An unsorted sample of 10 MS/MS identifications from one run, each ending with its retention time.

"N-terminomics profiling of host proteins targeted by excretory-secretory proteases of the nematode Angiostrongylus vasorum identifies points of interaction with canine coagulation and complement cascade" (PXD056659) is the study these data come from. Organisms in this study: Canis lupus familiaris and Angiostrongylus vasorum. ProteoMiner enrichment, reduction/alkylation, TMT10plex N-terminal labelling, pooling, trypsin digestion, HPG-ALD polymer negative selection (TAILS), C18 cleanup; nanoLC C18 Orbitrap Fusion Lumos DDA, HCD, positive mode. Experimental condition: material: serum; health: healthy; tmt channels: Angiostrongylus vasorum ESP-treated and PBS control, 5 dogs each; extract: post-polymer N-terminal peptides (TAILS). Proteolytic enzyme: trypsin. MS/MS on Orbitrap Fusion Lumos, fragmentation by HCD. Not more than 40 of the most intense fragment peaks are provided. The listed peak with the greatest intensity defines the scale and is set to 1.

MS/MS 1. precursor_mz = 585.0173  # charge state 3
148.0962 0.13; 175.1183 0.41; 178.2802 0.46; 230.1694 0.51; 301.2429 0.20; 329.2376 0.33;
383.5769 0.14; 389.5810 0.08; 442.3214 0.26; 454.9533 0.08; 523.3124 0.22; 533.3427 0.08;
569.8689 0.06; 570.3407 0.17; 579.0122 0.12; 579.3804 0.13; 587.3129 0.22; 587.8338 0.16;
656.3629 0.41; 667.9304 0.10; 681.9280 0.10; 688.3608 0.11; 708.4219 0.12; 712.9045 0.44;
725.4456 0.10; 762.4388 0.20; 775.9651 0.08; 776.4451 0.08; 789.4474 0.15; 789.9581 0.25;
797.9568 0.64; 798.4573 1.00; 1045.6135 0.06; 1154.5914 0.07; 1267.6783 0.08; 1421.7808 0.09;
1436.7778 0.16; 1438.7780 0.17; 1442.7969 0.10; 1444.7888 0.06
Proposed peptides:
1. [+229.1629]-VLHEK[+229.1629]TPVSER - very high, 99%
Peak identities: 175.1183 y1 | 587.3129 y5 | 688.3608 y6 | 1045.6135 y7 | 523.3124 y7(2+) | 587.8338 y8(2+) | 656.3629 y9(2+) | 712.9045 y10(2+) | 329.2376 b1 | 442.3214 b2 | 579.3804 b3 | 708.4219 b4 | 533.3427 b5(2+) | 681.9280 b8(2+) | 725.4456 b9(2+) | 789.9581 b10(2+) | 301.2429 a1 | 579.0122 precursor-18(3+) | 230.1694 intact tag
Recorded at 43.0 min

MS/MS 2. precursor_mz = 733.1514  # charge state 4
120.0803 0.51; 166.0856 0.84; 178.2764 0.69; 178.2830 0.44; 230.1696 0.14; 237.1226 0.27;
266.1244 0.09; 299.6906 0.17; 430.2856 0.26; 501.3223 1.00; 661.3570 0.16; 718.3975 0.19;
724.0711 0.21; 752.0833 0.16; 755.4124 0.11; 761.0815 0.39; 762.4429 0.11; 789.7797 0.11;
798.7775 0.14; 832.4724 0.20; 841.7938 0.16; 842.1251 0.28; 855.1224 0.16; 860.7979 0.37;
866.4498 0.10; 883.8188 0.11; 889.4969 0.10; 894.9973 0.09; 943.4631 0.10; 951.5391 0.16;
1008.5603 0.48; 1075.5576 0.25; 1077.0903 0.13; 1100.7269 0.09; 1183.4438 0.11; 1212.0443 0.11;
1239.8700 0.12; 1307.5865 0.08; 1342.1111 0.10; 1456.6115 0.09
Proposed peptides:
1. [+229.1629]-SLAPYAQDVQEK[+229.1629]LNHQLEGLAF - very high, 99%
Peak identities: 166.0856 y1 | 237.1226 y2 | 430.2856 b2 | 501.3223 b3 | 832.4724 b6 | 1075.5576 b8 | 894.9973 b12(2+) | 951.5391 b13(2+) | 1008.5603 b14(2+) | 1077.0903 b15(2+) | 718.3975 b15(3+) | 761.0815 b16(3+) | 798.7775 b17(3+) | 841.7938 b18(3+) | 860.7979 b19(3+) | 266.1244 int HQ | 120.0803 imm. F | 230.1696 intact tag | 842.1251 b18(3+) isotope
Recorded at 119.6 min

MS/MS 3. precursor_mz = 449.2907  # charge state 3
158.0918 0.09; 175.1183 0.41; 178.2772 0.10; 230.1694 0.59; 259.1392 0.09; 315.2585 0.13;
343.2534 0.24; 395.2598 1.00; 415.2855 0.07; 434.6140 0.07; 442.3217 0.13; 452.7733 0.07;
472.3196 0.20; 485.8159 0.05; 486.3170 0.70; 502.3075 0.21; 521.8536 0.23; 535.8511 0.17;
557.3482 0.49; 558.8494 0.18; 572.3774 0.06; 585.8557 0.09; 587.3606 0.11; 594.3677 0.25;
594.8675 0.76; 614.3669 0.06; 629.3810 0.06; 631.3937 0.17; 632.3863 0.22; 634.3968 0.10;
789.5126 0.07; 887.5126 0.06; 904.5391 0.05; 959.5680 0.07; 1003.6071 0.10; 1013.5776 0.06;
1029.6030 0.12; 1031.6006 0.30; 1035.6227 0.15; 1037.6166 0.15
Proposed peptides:
1. [+229.1629]-LVN[+0.9840]GK[+229.1629]VTR - very high, 99%
Peak identities: 175.1183 y1 | 789.5126 y5 | 395.2598 y5(2+) | 904.5391 y6 | 452.7733 y6(2+) | 1003.6071 y7 | 502.3075 y7(2+) | 343.2534 b1 | 442.3217 b2 | 557.3482 b3 | 614.3669 b4 | 486.3170 b5(2+) | 535.8511 b6(2+) | 158.0918 y1-17 | 259.1392 y2-17 | 887.5126 y6-17 | 315.2585 a1 | 415.2855 int GK[+229.1629] | 629.3810 int VN[+0.9840]GK[+229.1629] | 230.1694 intact tag
Recorded at 49.5 min

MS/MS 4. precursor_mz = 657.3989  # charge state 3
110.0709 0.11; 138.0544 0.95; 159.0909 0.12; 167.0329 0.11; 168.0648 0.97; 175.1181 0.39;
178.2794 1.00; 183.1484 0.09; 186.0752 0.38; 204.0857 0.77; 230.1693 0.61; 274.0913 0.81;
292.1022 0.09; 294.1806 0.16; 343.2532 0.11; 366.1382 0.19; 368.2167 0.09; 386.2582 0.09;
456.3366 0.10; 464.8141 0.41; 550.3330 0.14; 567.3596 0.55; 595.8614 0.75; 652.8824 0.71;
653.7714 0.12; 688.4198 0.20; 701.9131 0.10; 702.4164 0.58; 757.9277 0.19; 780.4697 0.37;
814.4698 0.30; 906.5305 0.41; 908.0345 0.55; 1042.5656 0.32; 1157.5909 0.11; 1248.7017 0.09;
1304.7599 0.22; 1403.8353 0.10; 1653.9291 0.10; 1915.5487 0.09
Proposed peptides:
1. [+229.1629]-LLK[+229.1629]DFDNVPPVVR - very high, 99%
Peak identities: 175.1181 y1 | 567.3596 y5 | 780.4697 y7 | 1042.5656 y9 | 1157.5909 y10 | 757.9277 y11(2+) | 814.4698 y12(2+) | 343.2532 b1 | 456.3366 b2 | 464.8141 b4(2+) | 595.8614 b6(2+) | 1304.7599 b7 | 652.8824 b7(2+) | 1403.8353 b8 | 702.4164 b8(2+) | 550.3330 y5-17 | 294.1806 int VPP | 230.1693 intact tag
Recorded at 93.9 min

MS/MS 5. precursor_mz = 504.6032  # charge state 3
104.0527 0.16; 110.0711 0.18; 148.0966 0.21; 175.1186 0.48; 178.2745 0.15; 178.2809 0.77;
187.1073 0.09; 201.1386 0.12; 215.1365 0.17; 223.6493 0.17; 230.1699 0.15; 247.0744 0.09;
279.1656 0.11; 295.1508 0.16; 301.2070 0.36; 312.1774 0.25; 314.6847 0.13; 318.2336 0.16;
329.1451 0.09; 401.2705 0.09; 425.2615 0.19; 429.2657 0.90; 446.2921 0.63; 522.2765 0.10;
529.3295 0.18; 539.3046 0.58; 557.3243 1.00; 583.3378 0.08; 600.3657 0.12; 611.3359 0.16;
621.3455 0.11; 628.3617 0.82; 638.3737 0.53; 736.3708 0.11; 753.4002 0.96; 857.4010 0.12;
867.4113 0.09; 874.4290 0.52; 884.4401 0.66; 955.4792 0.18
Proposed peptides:
1. [+229.1629]-AQQAMDVNLHR - very high, 99%
Peak identities: 175.1186 y1 | 312.1774 y2 | 425.2615 y3 | 539.3046 y4 | 638.3737 y5 | 753.4002 y6 | 884.4401 y7 | 955.4792 y8 | 301.2070 b1 | 429.2657 b2 | 557.3243 b3 | 628.3617 b4 | 874.4290 b6 | 295.1508 y2-17 | 522.2765 y4-17 | 621.3455 y5-17 | 736.3708 y6-17 | 867.4113 y7-17 | 611.3359 b4-17 | 857.4010 b6-17 | 401.2705 a2 | 529.3295 a3 | 600.3657 a4 | 247.0744 int MD | 329.1451 int DVN | 104.0527 imm. M | 110.0711 imm. H | 230.1699 intact tag
Recorded at 46.3 min

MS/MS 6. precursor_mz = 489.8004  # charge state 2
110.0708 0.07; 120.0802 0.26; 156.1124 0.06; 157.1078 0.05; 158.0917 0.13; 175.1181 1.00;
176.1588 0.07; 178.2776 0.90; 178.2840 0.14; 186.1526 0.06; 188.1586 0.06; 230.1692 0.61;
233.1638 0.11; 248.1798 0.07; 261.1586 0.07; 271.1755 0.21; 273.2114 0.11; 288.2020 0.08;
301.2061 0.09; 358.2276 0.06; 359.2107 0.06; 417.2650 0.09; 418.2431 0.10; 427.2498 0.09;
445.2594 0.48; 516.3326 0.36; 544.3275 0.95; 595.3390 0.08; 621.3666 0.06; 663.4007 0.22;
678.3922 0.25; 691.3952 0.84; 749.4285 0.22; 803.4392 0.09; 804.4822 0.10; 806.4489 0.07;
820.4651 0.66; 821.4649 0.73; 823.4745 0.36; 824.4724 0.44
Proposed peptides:
1. [+229.1629]-AGSVFLR - very high, 99%
Peak identities: 175.1181 y1 | 288.2020 y2 | 621.3666 y5 | 678.3922 y6 | 301.2061 b1 | 358.2276 b2 | 445.2594 b3 | 544.3275 b4 | 691.3952 b5 | 804.4822 b6 | 157.1078 y1-18 | 158.0917 y1-17 | 271.1755 y2-17 | 418.2431 y3-17 | 427.2498 b3-18 | 273.2114 a1 | 417.2650 a3 | 516.3326 a4 | 663.4007 a5 | 233.1638 int FL-28 | 261.1586 int FL | 120.0802 imm. F | 230.1692 intact tag
Recorded at 63.4 min

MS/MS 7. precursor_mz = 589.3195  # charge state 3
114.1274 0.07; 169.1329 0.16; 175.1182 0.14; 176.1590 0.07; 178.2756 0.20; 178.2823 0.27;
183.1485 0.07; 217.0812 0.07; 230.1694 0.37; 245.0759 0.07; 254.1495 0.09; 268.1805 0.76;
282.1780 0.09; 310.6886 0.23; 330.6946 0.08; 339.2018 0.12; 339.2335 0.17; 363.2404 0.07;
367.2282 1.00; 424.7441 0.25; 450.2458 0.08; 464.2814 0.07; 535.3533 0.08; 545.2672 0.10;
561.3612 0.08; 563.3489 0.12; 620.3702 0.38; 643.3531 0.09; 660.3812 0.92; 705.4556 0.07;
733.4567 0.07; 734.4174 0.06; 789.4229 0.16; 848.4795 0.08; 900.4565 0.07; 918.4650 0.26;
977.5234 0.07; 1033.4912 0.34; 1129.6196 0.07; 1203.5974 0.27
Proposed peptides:
1. [+229.1629]-HPVGIDEEPLQFR - very high, 99%
Peak identities: 175.1182 y1 | 450.2458 y3 | 660.3812 y5 | 330.6946 y5(2+) | 789.4229 y6 | 918.4650 y7 | 1033.4912 y8 | 367.2282 b1 | 464.2814 b2 | 563.3489 b3 | 282.1780 b3(2+) | 620.3702 b4 | 310.6886 b4(2+) | 733.4567 b5 | 848.4795 b6 | 424.7441 b6(2+) | 977.5234 b7 | 643.3531 y5-17 | 900.4565 y7-18 | 339.2335 a1 | 535.3533 a3 | 705.4556 a5 | 217.0812 int DE-28 | 245.0759 int DE | 254.1495 int PVG | 339.2018 int PLQ | 230.1694 intact tag
Recorded at 71.1 min

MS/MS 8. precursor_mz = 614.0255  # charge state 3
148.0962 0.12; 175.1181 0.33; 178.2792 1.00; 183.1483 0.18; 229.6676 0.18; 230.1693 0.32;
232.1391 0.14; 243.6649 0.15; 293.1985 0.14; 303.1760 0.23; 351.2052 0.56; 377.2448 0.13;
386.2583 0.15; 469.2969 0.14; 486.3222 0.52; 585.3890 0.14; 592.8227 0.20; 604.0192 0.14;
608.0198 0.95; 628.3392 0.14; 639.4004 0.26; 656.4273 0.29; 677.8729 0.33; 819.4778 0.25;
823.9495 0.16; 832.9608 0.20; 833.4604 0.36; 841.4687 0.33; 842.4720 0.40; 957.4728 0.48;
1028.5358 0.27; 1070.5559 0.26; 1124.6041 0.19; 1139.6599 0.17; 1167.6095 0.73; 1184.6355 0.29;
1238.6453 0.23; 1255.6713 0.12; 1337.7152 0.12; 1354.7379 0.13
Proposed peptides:
1. QK[+229.1629]VAPLGSELREGAR - very high, 98%
Peak identities: 175.1181 y1 | 303.1760 y3 | 351.2052 y6(2+) | 1184.6355 y11 | 592.8227 y11(2+) | 1255.6713 y12 | 628.3392 y12(2+) | 1354.7379 y13 | 677.8729 y13(2+) | 486.3222 b2 | 243.6649 b2(2+) | 585.3890 b3 | 293.1985 b3(2+) | 656.4273 b4 | 377.2448 b5(2+) | 1139.6599 b9 | 957.4728 y9-17 | 1070.5559 y10-17 | 1167.6095 y11-17 | 1238.6453 y12-17 | 1337.7152 y13-17 | 469.2969 b2-17 | 639.4004 b4-17 | 608.0198 precursor-18(3+) | 230.1693 intact tag
Recorded at 46.6 min

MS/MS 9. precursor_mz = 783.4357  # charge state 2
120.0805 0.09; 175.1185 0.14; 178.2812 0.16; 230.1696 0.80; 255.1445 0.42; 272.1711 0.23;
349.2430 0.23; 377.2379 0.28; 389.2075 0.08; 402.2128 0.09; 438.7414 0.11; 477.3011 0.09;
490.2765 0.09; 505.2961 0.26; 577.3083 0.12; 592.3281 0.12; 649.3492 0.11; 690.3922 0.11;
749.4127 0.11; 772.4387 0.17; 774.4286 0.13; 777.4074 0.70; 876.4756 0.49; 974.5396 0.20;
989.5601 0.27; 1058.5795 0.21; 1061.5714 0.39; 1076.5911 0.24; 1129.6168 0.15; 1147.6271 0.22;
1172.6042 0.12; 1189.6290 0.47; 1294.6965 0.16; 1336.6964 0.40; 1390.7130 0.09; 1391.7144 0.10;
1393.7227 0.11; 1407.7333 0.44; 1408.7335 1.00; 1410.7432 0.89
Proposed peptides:
1. [+229.1629]-FQSGQVLSAFPR - very high, 99%
Peak identities: 175.1185 y1 | 272.1711 y2 | 490.2765 y4 | 577.3083 y5 | 690.3922 y6 | 974.5396 y9 | 1061.5714 y10 | 1189.6290 y11 | 377.2379 b1 | 505.2961 b2 | 592.3281 b3 | 649.3492 b4 | 777.4074 b5 | 876.4756 b6 | 989.5601 b7 | 1076.5911 b8 | 1147.6271 b9 | 1294.6965 b10 | 255.1445 y2-17 | 402.2128 y3-17 | 772.4387 y7-17 | 1172.6042 y11-17 | 1058.5795 b8-18 | 1129.6168 b9-18 | 349.2430 a1 | 477.3011 a2 | 749.4127 a5 | 774.4286 precursor-18(2+) | 120.0805 imm. F | 230.1696 intact tag
Recorded at 85.6 min

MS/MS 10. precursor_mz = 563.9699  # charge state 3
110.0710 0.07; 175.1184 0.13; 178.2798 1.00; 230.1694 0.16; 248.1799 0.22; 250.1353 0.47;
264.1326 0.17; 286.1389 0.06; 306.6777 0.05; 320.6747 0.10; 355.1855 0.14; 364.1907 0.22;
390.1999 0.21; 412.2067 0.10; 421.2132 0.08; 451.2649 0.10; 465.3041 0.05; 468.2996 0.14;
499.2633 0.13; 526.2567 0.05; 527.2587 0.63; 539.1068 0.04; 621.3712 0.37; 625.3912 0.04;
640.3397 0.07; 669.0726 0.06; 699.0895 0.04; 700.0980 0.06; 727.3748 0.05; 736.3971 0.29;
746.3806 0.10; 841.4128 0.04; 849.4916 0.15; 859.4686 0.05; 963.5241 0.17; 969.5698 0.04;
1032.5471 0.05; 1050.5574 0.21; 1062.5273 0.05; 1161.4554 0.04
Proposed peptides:
1. [+229.1629]-C[+57.0215]HLSNLN[+0.9840]GLYLR - very high, 99%
Peak identities: 175.1184 y1 | 451.2649 y3 | 621.3712 y5 | 736.3971 y6 | 963.5241 y8 | 1050.5574 y9 | 390.1999 b1 | 527.2587 b2 | 264.1326 b2(2+) | 640.3397 b3 | 320.6747 b3(2+) | 727.3748 b4 | 364.1907 b4(2+) | 841.4128 b5 | 421.2132 b5(2+) | 1032.5471 y9-18 | 355.1855 b4-18(2+) | 412.2067 b5-18(2+) | 526.2567 b7-18(2+) | 499.2633 a2 | 286.1389 int LN[+0.9840]G | 110.0710 imm. H | 230.1694 intact tag
Recorded at 74.8 min